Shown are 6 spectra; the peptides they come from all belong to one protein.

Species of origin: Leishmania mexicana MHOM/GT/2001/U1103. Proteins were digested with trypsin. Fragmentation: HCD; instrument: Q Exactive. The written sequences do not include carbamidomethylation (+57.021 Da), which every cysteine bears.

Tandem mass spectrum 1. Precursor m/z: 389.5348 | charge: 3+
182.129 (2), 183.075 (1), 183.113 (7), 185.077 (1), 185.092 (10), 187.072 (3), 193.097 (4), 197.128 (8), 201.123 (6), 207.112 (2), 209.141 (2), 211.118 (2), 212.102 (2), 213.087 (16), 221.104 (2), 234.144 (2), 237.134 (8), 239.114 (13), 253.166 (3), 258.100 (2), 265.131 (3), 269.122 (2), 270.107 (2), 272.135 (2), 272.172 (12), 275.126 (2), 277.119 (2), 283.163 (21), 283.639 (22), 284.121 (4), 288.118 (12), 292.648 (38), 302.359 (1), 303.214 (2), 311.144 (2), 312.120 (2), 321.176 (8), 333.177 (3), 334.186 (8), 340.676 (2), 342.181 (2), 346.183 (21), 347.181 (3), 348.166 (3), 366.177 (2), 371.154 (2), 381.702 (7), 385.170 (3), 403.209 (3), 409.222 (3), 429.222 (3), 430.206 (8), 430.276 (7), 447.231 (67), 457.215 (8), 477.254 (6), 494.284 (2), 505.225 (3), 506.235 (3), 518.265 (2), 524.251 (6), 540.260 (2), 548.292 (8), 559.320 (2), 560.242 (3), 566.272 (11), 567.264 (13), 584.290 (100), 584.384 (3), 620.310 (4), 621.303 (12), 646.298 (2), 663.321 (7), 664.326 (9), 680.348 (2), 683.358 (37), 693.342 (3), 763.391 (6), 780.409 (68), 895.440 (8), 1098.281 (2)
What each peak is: 584.290 is y5; 780.409 is y7; 447.231 is y4; 292.648 is y5 2+; 683.358 is y6; 346.183 is y3; 213.087 is int DP; 239.114 is int HT; 567.264 is y5-NH3; 288.118 is int TAD; 185.092 is int DP-CO; 197.128 is int PV; 334.186 is int PVH; 237.134 is int VH; 430.206 is y4-NH3; 895.440 is y8; 183.113 is b2-H2O; 381.702 is y7-H2O 2+; 201.123 is b2; 763.391 is y7-NH3; 284.121 is int ADP; 333.177 is y6-H2O 2+; 385.170 is int TADP; 429.222 is y4-H2O; 187.072 is int AD; 272.135 is y2-NH3; 211.118 is int HT-CO; 221.104 is int HT-H2O; 270.107 is int TAD-H2O; 342.181 is y6 2+; 209.141 is int VH-CO
Best match: VTADPVHTGNR (confidence 0.99)

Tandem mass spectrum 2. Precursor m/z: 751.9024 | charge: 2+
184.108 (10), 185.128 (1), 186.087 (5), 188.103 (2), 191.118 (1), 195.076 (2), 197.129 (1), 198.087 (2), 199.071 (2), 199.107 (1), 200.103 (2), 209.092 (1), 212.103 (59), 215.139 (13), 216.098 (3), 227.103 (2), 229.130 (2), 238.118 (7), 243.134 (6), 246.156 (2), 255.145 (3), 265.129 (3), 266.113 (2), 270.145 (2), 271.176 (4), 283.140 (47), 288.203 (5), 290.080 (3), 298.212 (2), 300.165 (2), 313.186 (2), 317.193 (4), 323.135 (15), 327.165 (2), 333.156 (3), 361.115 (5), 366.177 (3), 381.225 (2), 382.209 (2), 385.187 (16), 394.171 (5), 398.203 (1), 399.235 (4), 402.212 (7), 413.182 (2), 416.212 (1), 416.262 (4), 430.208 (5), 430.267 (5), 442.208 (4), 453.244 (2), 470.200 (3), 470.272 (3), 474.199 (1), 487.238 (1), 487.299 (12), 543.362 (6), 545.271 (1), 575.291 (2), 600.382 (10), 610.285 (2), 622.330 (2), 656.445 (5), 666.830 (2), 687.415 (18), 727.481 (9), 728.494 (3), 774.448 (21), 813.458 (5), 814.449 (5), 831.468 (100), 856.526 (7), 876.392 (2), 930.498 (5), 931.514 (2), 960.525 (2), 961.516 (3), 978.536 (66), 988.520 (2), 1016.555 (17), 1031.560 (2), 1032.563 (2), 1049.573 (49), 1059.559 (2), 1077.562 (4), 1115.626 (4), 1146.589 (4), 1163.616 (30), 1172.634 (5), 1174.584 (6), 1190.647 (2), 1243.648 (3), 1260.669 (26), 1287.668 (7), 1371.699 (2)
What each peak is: 831.468 is y8; 978.536 is y9; 212.103 is int PN; 1049.573 is y10; 283.140 is int PNA; 1163.616 is y11; 1260.669 is y12; 774.448 is y7; 687.415 is y6; 215.139 is a2; 487.299 is y4; 184.108 is int PN-CO; 600.382 is y5; 243.134 is b2; 813.458 is y8-H2O; 288.203 is y2; 430.208 is int PNAF; 814.449 is y8-NH3; 186.087 is int NA; 416.262 is y3; 1146.589 is y11-NH3; 271.176 is y2-NH3; 399.235 is y3-NH3; 961.516 is y9-NH3; 1243.648 is y12-NH3; 333.156 is int NAF; 470.272 is y4-NH3; 960.525 is y9-H2O; 313.186 is int LAQ; 200.103 is int AQ; 227.103 is int EP; 1032.563 is y10-H2O isotope; 1031.560 is y10-H2O; 622.330 is y12-NH3 2+; 1371.699 is y13-H2O; 209.092 is int EP-H2O; 185.128 is int LA; 199.107 is int EP-CO
Best match: IEPNAFGSSLAQIR (confidence 0.99)

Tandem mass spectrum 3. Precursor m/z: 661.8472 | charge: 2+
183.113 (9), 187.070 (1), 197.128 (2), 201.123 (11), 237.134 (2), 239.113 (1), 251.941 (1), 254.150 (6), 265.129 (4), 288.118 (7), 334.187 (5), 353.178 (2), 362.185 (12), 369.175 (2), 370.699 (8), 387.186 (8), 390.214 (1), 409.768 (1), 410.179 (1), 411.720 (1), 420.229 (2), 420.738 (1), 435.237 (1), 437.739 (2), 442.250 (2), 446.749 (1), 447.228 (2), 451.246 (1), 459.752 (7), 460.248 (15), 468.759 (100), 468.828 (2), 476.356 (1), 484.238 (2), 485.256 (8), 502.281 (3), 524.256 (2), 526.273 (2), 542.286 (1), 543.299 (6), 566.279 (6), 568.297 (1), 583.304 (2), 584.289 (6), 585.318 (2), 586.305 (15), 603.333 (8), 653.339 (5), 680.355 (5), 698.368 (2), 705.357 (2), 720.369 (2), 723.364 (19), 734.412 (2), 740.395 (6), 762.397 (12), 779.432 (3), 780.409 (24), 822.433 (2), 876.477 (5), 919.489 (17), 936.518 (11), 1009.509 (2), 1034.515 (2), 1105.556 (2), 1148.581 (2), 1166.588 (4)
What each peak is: 468.759 is y8 2+; 723.364 is y6-NH3; 919.489 is y8-NH3; 586.305 is y5-NH3; 460.248 is y8-NH3 2+; 362.185 is y6-NH3 2+; 201.123 is b2; 936.518 is y8; 183.113 is b2-H2O; 387.186 is b4; 485.256 is y4-NH3; 370.699 is y6 2+; 603.333 is y5; 459.752 is y8-H2O 2+; 288.118 is int TAD; 254.150 is b3-H2O; 566.279 is b11-NH3 2+; 740.395 is y6; 334.187 is int PVH; 653.339 is prec-NH3 2+; 502.281 is y4; 197.128 is int PV; 1148.581 is b11; 420.229 is y7 2+; 822.433 is y7-NH3; 1034.515 is y9-NH3; 585.318 is y5-H2O; 1105.556 is y10-NH3; 484.238 is b5; 720.369 is b7; 583.304 is b6; 369.175 is b4-H2O; 237.134 is int VH; 526.273 is y9 2+; 435.237 is int PVHT; 411.720 is y7-NH3 2+; 239.113 is int HT; 410.179 is int HTGN; 187.070 is int AD
Best match: VTADPVHTGNRR (confidence 0.99)

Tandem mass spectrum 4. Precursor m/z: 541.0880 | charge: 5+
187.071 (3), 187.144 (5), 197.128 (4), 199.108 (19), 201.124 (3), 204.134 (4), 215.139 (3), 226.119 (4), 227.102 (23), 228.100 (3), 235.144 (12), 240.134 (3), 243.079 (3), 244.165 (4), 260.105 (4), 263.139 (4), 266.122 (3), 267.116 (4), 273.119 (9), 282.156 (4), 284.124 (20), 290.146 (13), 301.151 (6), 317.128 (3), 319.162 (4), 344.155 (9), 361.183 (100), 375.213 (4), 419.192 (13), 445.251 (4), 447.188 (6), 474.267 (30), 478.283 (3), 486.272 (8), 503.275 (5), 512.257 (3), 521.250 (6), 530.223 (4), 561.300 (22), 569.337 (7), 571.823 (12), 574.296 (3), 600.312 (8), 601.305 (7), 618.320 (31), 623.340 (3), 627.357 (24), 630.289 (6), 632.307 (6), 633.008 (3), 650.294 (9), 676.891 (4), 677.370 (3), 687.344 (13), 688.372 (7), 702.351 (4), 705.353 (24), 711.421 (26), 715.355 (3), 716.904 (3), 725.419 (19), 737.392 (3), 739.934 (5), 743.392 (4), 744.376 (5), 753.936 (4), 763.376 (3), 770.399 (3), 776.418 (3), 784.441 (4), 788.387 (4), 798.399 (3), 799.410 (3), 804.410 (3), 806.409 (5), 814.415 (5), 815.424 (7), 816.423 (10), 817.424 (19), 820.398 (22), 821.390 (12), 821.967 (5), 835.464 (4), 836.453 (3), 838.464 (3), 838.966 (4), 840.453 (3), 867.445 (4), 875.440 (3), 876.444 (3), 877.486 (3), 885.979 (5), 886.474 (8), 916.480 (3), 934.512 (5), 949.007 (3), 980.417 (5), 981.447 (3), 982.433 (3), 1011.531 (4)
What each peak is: 361.183 is y3; 618.320 is y6; 474.267 is y4; 627.357 is b12 2+; 705.353 is y7; 227.102 is int PE; 561.300 is y5; 284.124 is int PEG; 199.108 is int PE-CO; 725.419 is b14 2+; 290.146 is y2; 687.344 is y7-H2O; 273.119 is y2-NH3; 344.155 is y3-NH3; 600.312 is y6-H2O; 486.272 is b9 2+; 601.305 is b6; 447.188 is int PEGY; 187.144 is int TI-CO; 788.387 is y8-H2O; 743.392 is b22 3+; 197.128 is int PV; 702.351 is b7; 838.966 is b16 2+ isotope; 1011.531 is b10-NH3; 187.071 is int EG; 201.124 is int SI; 512.257 is b5-H2O; 716.904 is b14-NH3 2+; 215.139 is int TI; 838.464 is b16 2+
Best match: RNATSATIRGPKPVPEGYTSGSIADR (confidence 0.99)
Another precursor seems to contribute: VCGLEMSQR (2+), giving 260.105 is b2; 317.128 is b3; 521.250 is y4; 650.294 is y5; 763.376 is y6; 820.398 is y7

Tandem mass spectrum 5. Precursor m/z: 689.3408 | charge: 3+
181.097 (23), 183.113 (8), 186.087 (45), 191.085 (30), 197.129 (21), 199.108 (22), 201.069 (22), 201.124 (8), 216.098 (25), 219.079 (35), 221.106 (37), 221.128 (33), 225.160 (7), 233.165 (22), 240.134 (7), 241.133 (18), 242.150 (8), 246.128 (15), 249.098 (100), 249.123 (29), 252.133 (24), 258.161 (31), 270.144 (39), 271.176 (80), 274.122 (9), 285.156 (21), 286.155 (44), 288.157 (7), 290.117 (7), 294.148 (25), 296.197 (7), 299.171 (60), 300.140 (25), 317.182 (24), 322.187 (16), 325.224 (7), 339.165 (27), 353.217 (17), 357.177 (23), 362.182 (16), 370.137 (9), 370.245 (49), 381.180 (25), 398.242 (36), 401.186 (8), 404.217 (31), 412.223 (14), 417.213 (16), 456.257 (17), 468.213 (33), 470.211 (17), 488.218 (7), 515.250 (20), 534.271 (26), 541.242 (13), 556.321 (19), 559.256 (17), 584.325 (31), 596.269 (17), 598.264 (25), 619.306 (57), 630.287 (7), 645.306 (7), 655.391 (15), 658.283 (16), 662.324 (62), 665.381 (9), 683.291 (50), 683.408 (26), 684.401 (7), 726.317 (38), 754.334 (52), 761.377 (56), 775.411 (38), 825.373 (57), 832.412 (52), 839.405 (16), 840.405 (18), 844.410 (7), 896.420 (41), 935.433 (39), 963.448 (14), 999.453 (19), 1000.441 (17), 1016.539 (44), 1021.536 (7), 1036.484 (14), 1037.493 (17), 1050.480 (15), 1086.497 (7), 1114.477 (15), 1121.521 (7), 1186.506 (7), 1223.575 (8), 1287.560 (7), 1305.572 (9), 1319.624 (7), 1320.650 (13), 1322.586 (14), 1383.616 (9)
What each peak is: 271.176 is a4; 299.171 is b4; 619.306 is y6-CH4SO; 825.373 is y8; 761.377 is y8-CH4SO; 754.334 is y7; 832.412 is y9-CH4SO; 683.291 is y6; 370.245 is a5; 186.087 is b3; 896.420 is y9; 270.144 is int PTA; 398.242 is b5; 468.213 is y4; 584.325 is b6; 294.148 is y2; 381.180 is y3; 252.133 is int PTA-H2O; 317.182 is y3-CH4SO; 357.177 is int PTAS; 556.321 is a6; 456.257 is int GLVW; 559.256 is int PTASMA; 596.269 is y5; 1114.477 is y11; 1050.480 is y11-CH4SO; 665.381 is b7-H2O; 1383.616 is y14; 274.122 is int MAA; 242.150 is int AGL; 488.218 is int PTASM; 1021.536 is b11-H2O; 1319.624 is y14-CH4SO; 1121.521 is y12-CH4SO; 290.117 is int ASM
Best match: GAGLVWVPTASMAAASQSSM[+15.9949]K (confidence 0.99)

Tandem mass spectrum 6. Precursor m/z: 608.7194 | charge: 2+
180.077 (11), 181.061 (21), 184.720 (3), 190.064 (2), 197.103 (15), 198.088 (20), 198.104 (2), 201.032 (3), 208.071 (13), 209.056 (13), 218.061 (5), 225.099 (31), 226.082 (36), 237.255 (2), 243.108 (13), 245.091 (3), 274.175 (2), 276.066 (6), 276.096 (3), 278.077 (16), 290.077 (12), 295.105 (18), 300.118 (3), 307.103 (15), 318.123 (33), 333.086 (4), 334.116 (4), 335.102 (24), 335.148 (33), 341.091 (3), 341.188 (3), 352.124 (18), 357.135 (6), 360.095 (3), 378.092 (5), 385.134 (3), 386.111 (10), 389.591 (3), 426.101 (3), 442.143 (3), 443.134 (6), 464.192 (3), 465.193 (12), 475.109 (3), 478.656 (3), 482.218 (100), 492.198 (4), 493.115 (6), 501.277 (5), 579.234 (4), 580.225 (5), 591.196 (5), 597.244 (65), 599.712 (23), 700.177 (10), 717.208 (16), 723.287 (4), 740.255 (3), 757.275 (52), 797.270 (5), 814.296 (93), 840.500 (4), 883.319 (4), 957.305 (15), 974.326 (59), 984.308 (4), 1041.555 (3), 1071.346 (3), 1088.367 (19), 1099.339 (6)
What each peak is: 482.218 is y3; 814.296 is y6; 597.244 is y4; 974.326 is y7; 757.275 is y5; 226.082 is b2-NH3; 318.123 is y2-NH3; 335.148 is y2; 225.099 is b2-H2O; 599.712 is prec-H2O 2+; 1088.367 is y8; 717.208 is b6-H2O; 957.305 is y7-NH3; 243.108 is b2; 465.193 is y3-NH3; 386.111 is b3-NH3; 493.115 is int CGCD; 276.066 is int CD; 443.134 is b4-NH3; 378.092 is int CGC; 218.061 is int CG; 797.270 is y6-NH3; 333.086 is int GCD; 579.234 is y4-H2O; 1071.346 is y8-NH3; 740.255 is y5-NH3; 190.064 is int CG-CO
Best match: QNCGCDFCR (confidence 0.99)

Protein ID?
Uncharacterized protein (LMXM_31_0360, E9B2F7).

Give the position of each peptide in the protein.
QNCGCDFCR (8-16), RNATSATIRGPKPVPEGYTSGSIADR (152-177), VTADPVHTGNR (239-249), VTADPVHTGNRR (239-250), IEPNAFGSSLAQIR (280-293), GAGLVWVPTASMAAASQSSMK (301-321).

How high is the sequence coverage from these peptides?
The sequence coverage is 82 of 366 residues, equal to 22%.